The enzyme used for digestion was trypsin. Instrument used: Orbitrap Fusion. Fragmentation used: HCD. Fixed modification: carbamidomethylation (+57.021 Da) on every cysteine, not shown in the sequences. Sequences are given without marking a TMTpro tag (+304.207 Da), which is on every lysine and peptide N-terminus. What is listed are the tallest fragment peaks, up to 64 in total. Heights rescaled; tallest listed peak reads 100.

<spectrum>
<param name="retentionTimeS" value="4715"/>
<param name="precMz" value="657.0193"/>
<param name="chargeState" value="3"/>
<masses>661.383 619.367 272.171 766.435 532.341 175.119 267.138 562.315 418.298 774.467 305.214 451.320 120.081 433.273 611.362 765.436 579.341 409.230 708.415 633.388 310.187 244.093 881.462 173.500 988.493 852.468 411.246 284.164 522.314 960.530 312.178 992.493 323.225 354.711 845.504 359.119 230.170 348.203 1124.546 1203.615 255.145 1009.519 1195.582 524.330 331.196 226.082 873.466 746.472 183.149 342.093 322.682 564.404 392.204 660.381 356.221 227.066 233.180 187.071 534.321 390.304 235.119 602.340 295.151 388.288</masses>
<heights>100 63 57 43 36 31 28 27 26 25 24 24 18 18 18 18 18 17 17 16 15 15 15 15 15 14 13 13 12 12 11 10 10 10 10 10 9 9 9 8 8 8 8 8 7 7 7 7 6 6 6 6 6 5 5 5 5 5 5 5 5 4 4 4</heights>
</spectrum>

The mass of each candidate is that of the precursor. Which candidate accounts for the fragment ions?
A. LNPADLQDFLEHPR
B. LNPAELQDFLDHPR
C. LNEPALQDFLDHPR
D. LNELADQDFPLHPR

(D)
Matched fragment ions of the b and y series: 5 for A, 5 for B, 6 for C and 18 for D.

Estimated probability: 99%
Interpreted peaks:
ion	m/z
Imm-F	120.081
y1	175.119
internal AD	187.071
internal NE-H2O	226.082
internal HP	235.119
internal NE	244.093
y2-NH3	255.145
y2	272.171
tag ion	305.214
y5^2	310.187
internal PLH	348.203
internal DQD	359.119
a1	390.304
y3-NH3	392.204
y3	409.230
b1	418.298
y4	522.314
b2	532.341
y5-NH3	602.340
y5	619.367
a3	633.388
b3	661.383
a4	746.472
y6	766.435
b4	774.467
b5	845.504
y7	881.462
b6	960.530
y8-NH3	992.493
y8	1009.519
y9	1124.546
y10	1195.582
b8	1203.615